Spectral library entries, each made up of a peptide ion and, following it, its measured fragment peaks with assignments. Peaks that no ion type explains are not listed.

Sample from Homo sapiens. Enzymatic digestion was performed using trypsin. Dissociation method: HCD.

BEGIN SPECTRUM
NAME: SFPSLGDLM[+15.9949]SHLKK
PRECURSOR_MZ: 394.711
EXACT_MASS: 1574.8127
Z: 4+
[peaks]
[110.0716] 5 immonium H
[120.0808] 20 immonium F
[129.1023] 29 y1-H2O
[130.0863] 17 y1-NH3
[147.1127] 26 y1
[157.0971] 26 int. PS-CO
[167.0814] 24 int. PS-H2O
[173.0556] 7 int. GD
[173.1284] 17 int. SL-CO
[185.0919] 63 int. PS
[201.1231] 17 int. SL
[207.1126] 100 a2
[235.1075] 28 b2
[275.2075] 16 y2
[286.1392] 11 int. LGD
[306.6939] 6 y5++
[332.1598] 9 b3
[338.1818] 7 int. SHL
[348.2121] 6 y6-CH4SO++
[380.2123] 12 y6++
[388.2918] 10 y3
[401.1825] 17 b4-H2O
[404.7559] 11 y7-CH4SO++
[419.1925] 24 b4
[436.7549] 34 y7++
[462.2685] 7 y8-CH4SO++
[466.2773] 5 int. SHLK
[470.2246] 8 int. PSLGD
[490.7797] 24 y9-CH4SO++
[494.2686] 17 y8++
[513.7746] 6 y9-H2O++
[514.2727] 8 y9-H2O++ M+1
[522.7792] 51 y9++
[525.3494] 7 y4
[579.3227] 7 y10++
[612.3818] 24 y5
[622.8355] 6 y11++
[695.4192] 14 y6-CH4SO
[759.4174] 12 y6
[1044.5494] 6 y9
END SPECTRUM
Est. probability: 0.99

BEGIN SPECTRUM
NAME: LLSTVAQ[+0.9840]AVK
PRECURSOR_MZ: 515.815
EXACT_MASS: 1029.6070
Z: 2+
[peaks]
[129.1031] 15 y1-H2O
[130.0872] 8 y1-NH3
[143.1188] 6 int. VA-CO
[147.1137] 15 y1
[161.0931] 2 int. ST-CO
[171.0778] 3 int. ST-H2O
[171.1138] 5 int. VA
[173.1299] 3 int. LS-CO
[189.0881] 3 int. ST
[199.1817] 100 a2
[201.0881] 5 int. AQ[+0.9840]
[201.1245] 7 int. LS
[227.1767] 30 b2
[246.1827] 6 y2
[270.1467] 7 int. STV-H2O
[272.1260] 9 int. AQ[+0.9840]A
[288.1575] 3 int. STV
[300.1566] 3 int. VAQ[+0.9840]
[314.2108] 2 b3
[317.2203] 11 y3
[359.1941] 3 int. STVA
[371.1947] 7 int. VAQ[+0.9840]A
[393.7232] 3 y8-H2O++
[428.2539] 2 y4-H2O
[446.2639] 6 y4
[616.3720] 10 y6
[717.4175] 10 y7
[786.4402] 3 y8-H2O
[804.4509] 66 y8
[917.5372] 8 y9
END SPECTRUM
Est. probability: 0.99

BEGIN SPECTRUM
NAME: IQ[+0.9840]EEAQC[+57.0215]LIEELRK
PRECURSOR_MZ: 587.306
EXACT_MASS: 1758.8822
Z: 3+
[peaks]
[102.0560] 18 immonium E
[129.1029] 11 y1-H2O
[130.0868] 11 y1-NH3
[133.0440] 19 immonium C(cam)
[147.1141] 14 y1
[200.1044] 15 int. AQ
[215.1404] 100 a2
[231.0988] 11 int. Q[+0.9840]E-CO
[241.0830] 29 int. Q[+0.9840]E-H2O
[243.1352] 60 b2
[246.1275] 10 int. C[+57.0215]L-CO
[259.0939] 21 int. Q[+0.9840]E
[274.1237] 17 int. C[+57.0215]L
[303.2158] 13 y2
[329.1483] 12 int. EAQ
[360.1344] 8 int. AQC[+57.0215]
[372.1785] 9 b3
[416.3000] 24 y3
[530.7960] 12 y8++
[545.3422] 25 y4
[630.3450] 26 y10++
[656.3715] 9 y5-H2O
[674.3893] 58 y5
[685.8547] 9 y11-H2O++
[694.8704] 20 y11++
[750.3845] 25 y12-H2O++
[759.3904] 41 y12++
[787.4713] 53 y6
[814.9042] 18 y13-H2O++
[823.9030] 33 y13++
[900.5578] 28 y7
[1060.5880] 40 y8
[1259.6753] 8 y10
END SPECTRUM
Est. probability: 0.99

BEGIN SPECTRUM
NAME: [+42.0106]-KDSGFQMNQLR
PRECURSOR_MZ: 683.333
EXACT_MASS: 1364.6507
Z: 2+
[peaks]
[120.0808] 7 immonium F
[143.1179] 13 a1
[158.0920] 3 y1-NH3
[171.1128] 21 b1
[175.1189] 16 y1
[268.1277] 6 b2-H2O
[269.1144] 5 b2-NH3
[286.1403] 22 b2
[288.2034] 7 y2
[356.1481] 3 b3-NH3
[373.1697] 7 b3
[416.2661] 3 y3
[530.3022] 12 y4
[661.3447] 25 y5
[674.3302] 23 precursor-H2O++
[674.8198] 100 precursor-NH3++
[789.4027] 32 y6
[936.4733] 17 y7
[993.4922] 26 y8
[1080.5245] 59 y9
[1195.5526] 69 y10
END SPECTRUM
Est. probability: 0.99